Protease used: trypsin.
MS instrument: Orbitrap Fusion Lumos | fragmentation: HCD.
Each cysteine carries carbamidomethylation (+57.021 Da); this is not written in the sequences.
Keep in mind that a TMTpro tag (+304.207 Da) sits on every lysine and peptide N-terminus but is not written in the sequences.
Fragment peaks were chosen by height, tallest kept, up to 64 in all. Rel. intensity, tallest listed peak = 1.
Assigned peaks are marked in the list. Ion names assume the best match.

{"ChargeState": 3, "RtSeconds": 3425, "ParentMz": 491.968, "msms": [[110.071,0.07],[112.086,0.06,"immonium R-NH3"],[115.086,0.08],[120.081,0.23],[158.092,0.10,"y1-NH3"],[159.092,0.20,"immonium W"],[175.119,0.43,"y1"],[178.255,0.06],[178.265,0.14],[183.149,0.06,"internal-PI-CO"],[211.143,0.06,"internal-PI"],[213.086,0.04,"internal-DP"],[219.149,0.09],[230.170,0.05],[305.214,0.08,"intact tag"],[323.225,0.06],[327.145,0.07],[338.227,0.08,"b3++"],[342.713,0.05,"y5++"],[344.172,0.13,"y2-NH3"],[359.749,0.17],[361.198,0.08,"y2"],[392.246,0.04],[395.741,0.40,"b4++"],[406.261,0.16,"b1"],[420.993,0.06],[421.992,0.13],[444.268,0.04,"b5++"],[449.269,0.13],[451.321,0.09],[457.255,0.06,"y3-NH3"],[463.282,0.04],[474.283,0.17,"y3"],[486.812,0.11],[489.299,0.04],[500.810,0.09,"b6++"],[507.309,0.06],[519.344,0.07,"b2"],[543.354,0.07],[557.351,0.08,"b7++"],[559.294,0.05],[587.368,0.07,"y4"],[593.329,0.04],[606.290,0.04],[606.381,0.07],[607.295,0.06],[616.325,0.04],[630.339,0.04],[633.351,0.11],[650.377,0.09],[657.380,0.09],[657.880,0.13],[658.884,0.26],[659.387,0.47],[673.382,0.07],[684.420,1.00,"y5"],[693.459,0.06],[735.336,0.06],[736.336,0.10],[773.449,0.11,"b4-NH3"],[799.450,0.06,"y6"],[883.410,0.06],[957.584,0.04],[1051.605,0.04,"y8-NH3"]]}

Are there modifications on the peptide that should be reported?
None.

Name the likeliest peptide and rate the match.
TIRDPILWR (prob. 0.99)

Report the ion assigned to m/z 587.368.
The ion y4 accounts for m/z 587.368: the last 4 residues (ILWR), charge 1+.

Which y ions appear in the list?
y1, y2, y3, y4, y5 and y6.

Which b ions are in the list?
b1, b2, b3, b4, b5, b6 and b7.